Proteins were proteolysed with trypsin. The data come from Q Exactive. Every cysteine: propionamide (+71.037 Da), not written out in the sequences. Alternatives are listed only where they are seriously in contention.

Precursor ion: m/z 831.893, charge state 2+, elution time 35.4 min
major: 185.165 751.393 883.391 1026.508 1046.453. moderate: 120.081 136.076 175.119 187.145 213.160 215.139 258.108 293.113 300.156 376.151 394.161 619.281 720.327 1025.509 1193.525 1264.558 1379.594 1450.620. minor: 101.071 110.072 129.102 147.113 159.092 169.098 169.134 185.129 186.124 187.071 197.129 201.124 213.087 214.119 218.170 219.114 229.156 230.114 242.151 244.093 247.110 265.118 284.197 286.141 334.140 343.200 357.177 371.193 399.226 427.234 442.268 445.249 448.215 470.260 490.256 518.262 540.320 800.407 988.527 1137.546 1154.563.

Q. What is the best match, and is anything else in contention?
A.
1. VLADAFYYTGNSGER (prob. 99%)

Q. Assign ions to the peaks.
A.
- 120.081: imm. F
- 136.076: imm. Y
- 175.119: y1
- 185.129: LA internal
- 185.165: a2
- 187.071: AD internal
- 213.160: b2
- 219.114: AF internal
- 247.110: YT-H2O internal
- 258.108: ADA internal
- 265.118: YT internal
- 284.197: b3
- 300.156: LAD internal
- 334.140: DAF internal
- 371.193: LADA internal
- 399.226: b4
- 442.268: a5
- 448.215: y4
- 470.260: b5
- 619.281: y6
- 720.327: y7
- 883.391: y8
- 1046.453: y9
- 1193.525: y10
- 1264.558: y11
- 1379.594: y12
- 1450.620: y13

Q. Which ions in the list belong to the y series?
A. y1, y4, y6, y7, y8, y9, y10, y11, y12 and y13.